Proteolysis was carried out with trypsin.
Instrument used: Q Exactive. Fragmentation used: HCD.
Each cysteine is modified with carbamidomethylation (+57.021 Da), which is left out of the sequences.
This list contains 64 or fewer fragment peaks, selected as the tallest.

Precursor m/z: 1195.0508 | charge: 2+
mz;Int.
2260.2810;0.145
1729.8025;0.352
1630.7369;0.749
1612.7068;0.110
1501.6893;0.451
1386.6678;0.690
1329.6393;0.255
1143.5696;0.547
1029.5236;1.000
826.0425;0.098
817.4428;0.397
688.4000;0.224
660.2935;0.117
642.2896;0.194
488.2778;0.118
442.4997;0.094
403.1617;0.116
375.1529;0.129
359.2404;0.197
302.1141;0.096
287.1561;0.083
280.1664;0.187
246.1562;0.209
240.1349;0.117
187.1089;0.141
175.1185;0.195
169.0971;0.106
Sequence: VSATDWVEDGWNPDETVELAR, 99%
Molecular formula: C104H153N27O38 | Precursor mass error: +0.0 ppm | Explained intensity: 90% | Bond coverage: 14 of 20 | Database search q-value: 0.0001 | Neutral mass: 2388.087 Da
Explained peaks: 175.1185: y1; 246.1562: y2; 359.2404: y3; 488.2778: y4; 688.4000: y6; 817.4428: y7; 1029.5236: y9; 1143.5696: y10; 1329.6393: y11; 1386.6678: y12; 1501.6893: y13; 1630.7369: y14; 1729.8025: y15; 187.1089: b2; 660.2935: b6; 169.0971: b2-H2O; 240.1349: b3-H2O; 642.2896: b6-H2O; 302.1141: int DW; 375.1529: int SATD; 403.1617: int TDW